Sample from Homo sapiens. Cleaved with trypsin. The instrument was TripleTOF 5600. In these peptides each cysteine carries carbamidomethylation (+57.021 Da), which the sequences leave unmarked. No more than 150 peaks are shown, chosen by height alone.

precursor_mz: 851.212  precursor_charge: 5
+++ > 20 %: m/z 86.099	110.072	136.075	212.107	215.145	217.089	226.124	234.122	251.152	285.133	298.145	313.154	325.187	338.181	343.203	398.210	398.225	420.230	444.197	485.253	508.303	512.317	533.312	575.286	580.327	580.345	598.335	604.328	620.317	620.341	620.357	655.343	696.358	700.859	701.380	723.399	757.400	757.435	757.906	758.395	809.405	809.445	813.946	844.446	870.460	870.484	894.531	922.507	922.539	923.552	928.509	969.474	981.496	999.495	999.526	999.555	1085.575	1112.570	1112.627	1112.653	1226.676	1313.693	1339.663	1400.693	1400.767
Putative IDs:
1. IHFISPNIYCCGAGTAADTDMTTQLISSNLELHSLSTGR (fairly high)
Modifications: only the fixed ones | Chemical formula: C180H287N51O62S3 | Calculated monoisotopic mass: 4251.0035 Da | Explained intensity: 57% | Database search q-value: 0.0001 | Species: Homo sapiens | Observed mass: 4251.024 Da | Residues the ladder does not order: I1-H2, I4-S5, P6-N7, C10-T22, T23-Q24, S36-R39
Explained peaks:
ion	m/z
y7	757.400
b3	398.225
y6	620.341
b2	251.152
b7	809.445
y8	870.484
imm(L/I)	86.099
imm(Y)	136.075
b8	922.507
y12	1313.693
y13	1400.693
y5	533.312
y15^2+	813.946
b5	598.335
y4	420.230
b9	1085.575
y9	999.526
internal-PNI	325.187
imm(H)	110.072
b5-H2O	580.327
y13^2+	700.859
y9-H2O	981.496
a8	894.531
internal-TQL	343.203
internal-HFIS	485.253
y10	1112.627
y17^2+	928.509
y11	1226.676